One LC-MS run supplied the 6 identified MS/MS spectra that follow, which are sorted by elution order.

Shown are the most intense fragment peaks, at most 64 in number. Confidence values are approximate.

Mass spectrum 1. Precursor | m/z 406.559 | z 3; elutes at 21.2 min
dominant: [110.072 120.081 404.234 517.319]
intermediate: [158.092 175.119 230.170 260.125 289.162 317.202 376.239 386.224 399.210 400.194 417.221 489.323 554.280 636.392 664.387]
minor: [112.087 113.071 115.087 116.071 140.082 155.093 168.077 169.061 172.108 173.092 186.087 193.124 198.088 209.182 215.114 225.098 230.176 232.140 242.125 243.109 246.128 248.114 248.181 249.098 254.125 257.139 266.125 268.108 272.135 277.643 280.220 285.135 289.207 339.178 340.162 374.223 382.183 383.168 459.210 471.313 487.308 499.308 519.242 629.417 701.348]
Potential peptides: {"[TMT6plex]-SSLFHQGGR": "near certain, 99%"}
Mods: a TMT 6/10/11-plex tag on the N-terminus
Intensity explained: 84%
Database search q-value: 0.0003
Order not shown by the fragments: none
Ion assignments:
ion	m/z
y1	175.12
y2	232.14
y3	289.16
y4	417.22
y5	554.28
y5^2	277.64
y6	701.35
b1	317.20
b2	404.23
b3	517.32
b4	664.39
y1-17	158.09
y2-17	215.11
y3-17	272.14
y4-17	400.19
y7-17^2	399.21
b2-18	386.22
b3-18	499.31
a1	289.21
a2	376.24
a3	489.32
a4	636.39
int(QG)	186.09
int(QGG)	243.11
int(FH-28)	257.14
int(HQ)	266.13
int(FH)	285.14
H immonium	110.07
R-17 immonium	112.09
F immonium	120.08
whole tag	230.17

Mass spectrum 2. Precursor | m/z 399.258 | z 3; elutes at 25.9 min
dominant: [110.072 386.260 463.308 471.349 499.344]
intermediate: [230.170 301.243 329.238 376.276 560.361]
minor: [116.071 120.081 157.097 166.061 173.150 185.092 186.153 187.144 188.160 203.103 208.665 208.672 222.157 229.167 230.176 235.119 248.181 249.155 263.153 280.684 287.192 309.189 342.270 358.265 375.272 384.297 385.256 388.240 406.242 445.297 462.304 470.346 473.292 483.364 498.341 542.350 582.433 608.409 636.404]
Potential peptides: {"[TMT6plex]-GHIVPSK[TMT6plex]": "very likely, 90%"}
Mods: a TMT 6/10/11-plex tag on the N-terminus and a TMT 6/10/11-plex tag on K7
Intensity explained: 54%
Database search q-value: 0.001
Order not shown by the fragments: H2-V4
Ion assignments:
ion	m/z
y1	376.28
y2	463.31
y3	560.36
y3^2	280.68
b1	287.19
b4	636.40
y1-18	358.27
y2-18	445.30
y3-18	542.35
b2-18	406.24
a4	608.41
int(PS-28)	157.10
int(PS)	185.09
H immonium	110.07
whole tag	230.17

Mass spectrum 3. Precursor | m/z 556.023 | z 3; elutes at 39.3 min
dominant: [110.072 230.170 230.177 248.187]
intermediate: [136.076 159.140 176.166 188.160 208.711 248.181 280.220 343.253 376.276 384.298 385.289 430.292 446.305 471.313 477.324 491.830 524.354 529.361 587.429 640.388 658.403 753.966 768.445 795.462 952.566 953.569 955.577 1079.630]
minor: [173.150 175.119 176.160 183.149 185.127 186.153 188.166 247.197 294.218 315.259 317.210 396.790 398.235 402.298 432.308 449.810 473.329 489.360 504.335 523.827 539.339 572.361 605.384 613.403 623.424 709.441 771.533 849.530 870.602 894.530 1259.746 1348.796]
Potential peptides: {"[TMT6plex]-K[TMT6plex]PLTYQTK[TMT6plex]": "very likely, 90%"}
Mods: a TMT 6/10/11-plex tag on the N-terminus, a TMT 6/10/11-plex tag on K1 and a TMT 6/10/11-plex tag on K8
Intensity explained: 24%
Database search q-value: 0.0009
Order not shown by the fragments: P2-T4
Ion assignments:
ion	m/z
y1	376.28
y2	477.32
y3	605.38
y4	768.45
y7	1079.63
b1	587.43
b1^2	294.22
b4^2	449.81
Y immonium	136.08
whole tag	230.17

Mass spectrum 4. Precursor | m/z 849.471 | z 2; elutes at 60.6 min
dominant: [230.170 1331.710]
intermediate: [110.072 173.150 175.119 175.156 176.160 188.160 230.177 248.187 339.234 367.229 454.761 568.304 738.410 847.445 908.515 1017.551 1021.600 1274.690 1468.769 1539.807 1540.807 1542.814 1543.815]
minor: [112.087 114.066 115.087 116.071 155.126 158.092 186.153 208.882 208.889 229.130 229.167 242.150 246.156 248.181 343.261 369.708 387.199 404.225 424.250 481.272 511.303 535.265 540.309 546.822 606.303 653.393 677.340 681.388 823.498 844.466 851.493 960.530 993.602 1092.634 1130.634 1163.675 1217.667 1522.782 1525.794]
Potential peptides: {"[TMT6plex]-HGGSLGLGLAAMGTAR": "near certain, 99%"}
Mods: a TMT 6/10/11-plex tag on the N-terminus
Intensity explained: 67%
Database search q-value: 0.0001
Order not shown by the fragments: G13-T14
Ion assignments:
ion	m/z
y1	175.12
y2	246.16
y4	404.23
y5	535.27
y6	606.30
y7	677.34
y9	847.45
y10	960.53
y11	1017.55
y12	1130.63
y13	1217.67
y14	1274.69
y15	1331.71
b1	367.23
b2	424.25
b3	481.27
b4	568.30
b5	681.39
b6	738.41
b7	851.49
b8	908.52
b8^2	454.76
b9	1021.60
b9^2	511.30
b10	1092.63
b10^2	546.82
b11	1163.68
y1-17	158.09
y2-17	229.13
y4-17	387.20
a1	339.23
a4	540.31
a5	653.39
a7	823.50
a9	993.60
int(GLA)	242.15
H immonium	110.07
R-17 immonium	112.09
whole tag	230.17

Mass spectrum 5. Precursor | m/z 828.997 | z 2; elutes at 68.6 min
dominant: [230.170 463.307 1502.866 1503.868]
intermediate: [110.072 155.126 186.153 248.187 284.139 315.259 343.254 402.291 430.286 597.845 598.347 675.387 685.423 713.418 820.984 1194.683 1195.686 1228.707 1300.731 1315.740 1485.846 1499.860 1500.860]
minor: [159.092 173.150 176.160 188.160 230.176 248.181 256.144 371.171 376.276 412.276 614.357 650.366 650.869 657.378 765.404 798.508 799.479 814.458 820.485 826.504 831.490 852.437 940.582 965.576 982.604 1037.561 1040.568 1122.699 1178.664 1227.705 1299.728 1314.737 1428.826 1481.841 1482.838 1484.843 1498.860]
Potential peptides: {"[TMT6plex]-LSPWIRPDSK[TMT6plex]": "near certain, 99%"}
Mods: a TMT 6/10/11-plex tag on the N-terminus and a TMT 6/10/11-plex tag on K10
Intensity explained: 60%
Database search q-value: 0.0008
Order not shown by the fragments: P3-W4, P7-D8
Ion assignments:
ion	m/z
y1	376.28
y2	463.31
y4	675.39
y5	831.49
y8	1227.71
y8^2	614.36
y9	1314.74
b1	343.25
b2	430.29
b4	713.42
b5	826.50
b6	982.60
b8	1194.68
b8^2	597.85
y4-18	657.38
y5-17	814.46
b2-18	412.28
b6-17	965.58
a1	315.26
a2	402.29
a4	685.42
a5	798.51
p-17^2	820.49
int(SPW)	371.17
int(PWIRPD)	765.40
W immonium	159.09
whole tag	230.17
b8^2 iso1	598.35
p-17^2 iso1	820.98
b8 iso1	1195.69
y8 iso1	1228.71
y9 iso1	1315.74

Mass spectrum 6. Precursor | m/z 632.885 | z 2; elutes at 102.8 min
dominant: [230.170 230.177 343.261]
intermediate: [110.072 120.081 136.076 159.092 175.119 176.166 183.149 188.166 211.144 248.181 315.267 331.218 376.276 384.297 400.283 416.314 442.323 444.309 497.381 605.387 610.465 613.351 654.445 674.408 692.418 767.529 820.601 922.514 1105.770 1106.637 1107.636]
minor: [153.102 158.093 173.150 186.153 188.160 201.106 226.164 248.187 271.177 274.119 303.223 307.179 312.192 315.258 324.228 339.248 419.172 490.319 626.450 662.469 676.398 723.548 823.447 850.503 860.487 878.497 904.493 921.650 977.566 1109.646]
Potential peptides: {"[TMT6plex]-IVYSWVIR": "near certain, 99%"}
Mods: a TMT 6/10/11-plex tag on the N-terminus
Intensity explained: 28%
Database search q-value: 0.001
Order not shown by the fragments: none
Ion assignments:
ion	m/z
y1	175.12
y6	823.45
y7	922.51
b2	442.32
b3	605.39
b4	692.42
b5	878.50
b6	977.57
y1-17	158.09
y2-17	271.18
b4-18	674.41
b5-18	860.49
a1	315.26
a5	850.50
Y immonium	136.08
W immonium	159.09
whole tag	230.17

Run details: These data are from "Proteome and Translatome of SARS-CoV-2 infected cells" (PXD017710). The analysed material came from Homo sapiens. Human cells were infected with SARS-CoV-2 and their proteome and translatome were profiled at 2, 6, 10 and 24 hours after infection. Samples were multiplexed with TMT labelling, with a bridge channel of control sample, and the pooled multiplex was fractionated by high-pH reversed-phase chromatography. Recorded for this sample: run type: fraction series; material: cells; fraction: 8. The digest was prepared with trypsin. Fragmentation was carried out by HCD, with Q Exactive HF as the instrument.